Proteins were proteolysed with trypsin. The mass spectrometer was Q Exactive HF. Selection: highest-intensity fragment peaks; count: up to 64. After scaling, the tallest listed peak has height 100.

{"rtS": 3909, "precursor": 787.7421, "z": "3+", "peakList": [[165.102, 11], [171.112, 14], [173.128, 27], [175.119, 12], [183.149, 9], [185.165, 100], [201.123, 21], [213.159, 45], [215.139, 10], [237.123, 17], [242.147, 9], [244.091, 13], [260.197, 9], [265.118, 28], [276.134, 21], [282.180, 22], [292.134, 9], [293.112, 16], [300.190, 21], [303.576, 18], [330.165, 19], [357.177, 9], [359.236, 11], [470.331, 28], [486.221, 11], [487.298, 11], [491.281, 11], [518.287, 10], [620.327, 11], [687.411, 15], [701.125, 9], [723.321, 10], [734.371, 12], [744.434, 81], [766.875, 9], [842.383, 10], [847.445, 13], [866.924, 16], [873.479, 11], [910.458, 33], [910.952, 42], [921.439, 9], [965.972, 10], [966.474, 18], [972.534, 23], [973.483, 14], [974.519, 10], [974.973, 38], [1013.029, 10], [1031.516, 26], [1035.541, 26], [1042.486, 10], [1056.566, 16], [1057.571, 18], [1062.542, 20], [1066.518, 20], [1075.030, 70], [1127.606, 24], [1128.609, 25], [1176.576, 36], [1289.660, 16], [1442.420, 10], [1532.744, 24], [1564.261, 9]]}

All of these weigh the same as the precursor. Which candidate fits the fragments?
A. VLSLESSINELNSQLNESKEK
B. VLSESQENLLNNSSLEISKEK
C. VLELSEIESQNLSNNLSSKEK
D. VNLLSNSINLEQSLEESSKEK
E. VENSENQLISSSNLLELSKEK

A, peptide VLSLESSINELNSQLNESKEK.

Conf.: 99%
Identified fragments: 173.128 (internal LS-CO), 185.165 (a2), 201.123 (internal LS), 213.159 (b2), 242.147 (internal QL), 244.091 (internal NE), 282.180 (b3-H2O), 300.190 (b3), 330.165 (internal SLE), 357.177 (internal INE), 491.281 (y4), 620.327 (y5), 734.371 (y6), 766.875 (y13++), 847.445 (y7), 866.924 (y15++), 910.458 (y16++), 910.952 (y16++ iso1), 965.972 (y17-H2O++), 966.474 (y17-NH3++), 974.973 (y17++), 1031.516 (y18++), 1062.542 (y9), 1066.518 (y19-NH3++), 1075.030 (y19++), 1176.576 (y10), 1289.660 (y11), 1532.744 (y13)